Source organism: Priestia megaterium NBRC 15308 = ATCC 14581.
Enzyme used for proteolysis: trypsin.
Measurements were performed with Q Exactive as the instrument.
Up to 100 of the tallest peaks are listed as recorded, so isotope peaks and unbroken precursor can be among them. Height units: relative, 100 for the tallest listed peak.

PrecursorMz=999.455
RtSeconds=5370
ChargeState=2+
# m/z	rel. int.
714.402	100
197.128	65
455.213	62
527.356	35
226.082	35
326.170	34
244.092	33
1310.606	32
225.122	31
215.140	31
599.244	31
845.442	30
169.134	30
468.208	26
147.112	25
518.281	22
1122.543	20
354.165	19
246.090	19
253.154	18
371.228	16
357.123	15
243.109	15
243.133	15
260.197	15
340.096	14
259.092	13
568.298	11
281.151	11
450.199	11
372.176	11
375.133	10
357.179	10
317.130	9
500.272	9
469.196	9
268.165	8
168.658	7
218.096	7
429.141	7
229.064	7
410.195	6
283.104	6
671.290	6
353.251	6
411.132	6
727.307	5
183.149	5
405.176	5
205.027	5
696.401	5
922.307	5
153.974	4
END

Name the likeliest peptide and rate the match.
ELENMAGMYNMPVEEIK (confidence 99%)

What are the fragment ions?
y6 = 714.402; internal PV = 197.128; internal PVEE = 455.213; internal EN-H2O = 226.082; internal PVE = 326.170; internal EN = 244.092; y11 = 1310.606; b2-H2O = 225.122; a2 = 215.140; b5-H2O = 599.244; y7 = 845.442; internal PV-CO = 169.134; b4-H2O = 468.208; y1 = 147.112; y4 = 518.281; y9 = 1122.543; b3-H2O = 354.165; internal NM = 246.090; y3-H2O = 371.228; internal ENM-H2O = 357.123; b2 = 243.133; y2 = 260.197; internal EE = 259.092; internal PVEEI = 568.298; b3 = 372.176; internal ENM = 375.133; internal LEN = 357.179; y4-H2O = 500.272; b4-NH3 = 469.196; internal NM-CO = 218.096; b7-H2O = 727.307

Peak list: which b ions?
b2 and b3.